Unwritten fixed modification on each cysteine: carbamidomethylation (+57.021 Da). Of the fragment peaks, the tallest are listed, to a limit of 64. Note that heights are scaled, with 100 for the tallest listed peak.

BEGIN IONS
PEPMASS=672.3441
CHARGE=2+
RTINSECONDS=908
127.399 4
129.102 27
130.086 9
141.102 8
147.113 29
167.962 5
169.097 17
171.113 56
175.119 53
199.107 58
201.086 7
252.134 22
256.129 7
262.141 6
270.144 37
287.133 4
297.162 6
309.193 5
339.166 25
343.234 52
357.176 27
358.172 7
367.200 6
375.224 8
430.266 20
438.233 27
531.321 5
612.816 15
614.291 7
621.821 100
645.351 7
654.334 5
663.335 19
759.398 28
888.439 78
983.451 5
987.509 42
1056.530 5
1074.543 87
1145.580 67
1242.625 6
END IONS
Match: TPASVENNTSPVK
ID confidence: almost certain
PTMs: none
Molecular formula: C56H94N16O22
Monoisotopic mass: 1342.6729 Da
Error: +0.6 ppm
Share of listed intensity explained: 87%
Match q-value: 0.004
Stretches of unproven order: N8-T9, P11-V12
Peak labels:
621.821 → y12++
1074.543 → y10
888.439 → y8
1145.580 → y11
199.107 → b2
171.113 → a2
343.234 → y3
987.509 → y9
270.144 → b3
147.113 → y1
759.398 → y7
438.233 → b5-H2O
357.176 → b4
129.102 → y1-H2O
339.166 → b4-H2O
252.134 → b3-H2O
430.266 → y4
663.335 → prec-H2O++
169.097 → internal PA
612.816 → y12-H2O++
130.086 → y1-NH3
141.102 → internal PA-CO
256.129 → internal PAS
645.351 → y6
1242.625 → y12
1056.530 → y10-H2O

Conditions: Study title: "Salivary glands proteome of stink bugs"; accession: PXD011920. Sample details: material: salivary glands (mature females); extract: soluble protein, trypsin digest. Digestion: trypsin. What were the spectra measured on? Q Exactive Plus.